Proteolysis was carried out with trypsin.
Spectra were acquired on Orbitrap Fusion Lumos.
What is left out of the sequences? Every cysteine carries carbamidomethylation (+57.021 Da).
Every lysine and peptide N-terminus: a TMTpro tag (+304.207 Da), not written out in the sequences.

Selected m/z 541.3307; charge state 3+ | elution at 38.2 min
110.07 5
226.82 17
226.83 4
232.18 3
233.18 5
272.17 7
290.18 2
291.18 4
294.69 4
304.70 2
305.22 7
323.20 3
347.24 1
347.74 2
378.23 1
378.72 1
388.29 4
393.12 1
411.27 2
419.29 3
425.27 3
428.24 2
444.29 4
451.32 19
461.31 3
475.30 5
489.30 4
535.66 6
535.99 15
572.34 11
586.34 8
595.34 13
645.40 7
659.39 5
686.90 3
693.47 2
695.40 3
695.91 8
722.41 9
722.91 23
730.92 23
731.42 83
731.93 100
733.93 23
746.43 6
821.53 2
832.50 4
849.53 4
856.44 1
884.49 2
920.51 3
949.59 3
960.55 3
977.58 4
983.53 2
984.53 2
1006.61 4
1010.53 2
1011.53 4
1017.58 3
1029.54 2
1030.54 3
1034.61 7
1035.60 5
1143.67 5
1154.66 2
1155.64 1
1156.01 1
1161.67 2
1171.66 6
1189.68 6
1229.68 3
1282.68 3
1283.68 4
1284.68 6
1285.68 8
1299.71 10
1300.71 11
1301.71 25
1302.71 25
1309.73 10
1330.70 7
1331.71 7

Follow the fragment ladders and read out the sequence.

With a charge of 3+, the precursor at m/z 541.3307 amounts to 1620.970 Da as a neutral molecule.

Start at 19.018 (water plus a proton) and follow the y series from the C-terminus:
y1 451.32: +432.30 = K(+304.21)
y3 645.40: +194.08 = possibly G + H
y? 1161.67: +516.27 = a gap of unknown composition
Subtract the last y ion from the whole peptide (MH+): 460.31 = R with the terminal +304.21

b series, reading in from the N-terminus, initial value a proton (1.007):
b1 461.31: +460.30 = R with the terminal +304.21
b? 849.53: +388.22 = a gap of unknown composition
b? 977.58: +128.05 = Q
b? 1034.61: +57.03 = G
b? 1171.66: +137.05 = H
Gap from the last b ion to MH+ - H2O: 432.31 = K(+304.21)

These singly charged ions give only part of the sequence: R{388.22}QGHK.

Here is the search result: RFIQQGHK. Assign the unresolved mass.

FIQ weighs 388.211, for the gap of 388.22.
The whole peptide comes to 1620.971 Da, against 1620.970 measured.

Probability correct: 99%
Interpreted peaks: Imm-H = 110.07; y2++ = 294.69; b2++ = 304.70; intact tag = 305.22; y3++ = 323.20; y4-NH3++ = 378.72; b4++ = 425.27; y1 = 451.32; b1 = 461.31; b5++ = 489.30; parent-NH3+++ = 535.66; b7++ = 586.34; y3 = 645.40; a3 = 693.47; a4 = 821.53; b4-NH3 = 832.50; b4 = 849.53; y5-NH3 = 884.49; a5 = 949.59; b5-NH3 = 960.55; b5 = 977.58; a6 = 1006.61; b6-NH3 = 1017.58; b6 = 1034.61; a7 = 1143.67; y7 = 1161.67; b7 = 1171.66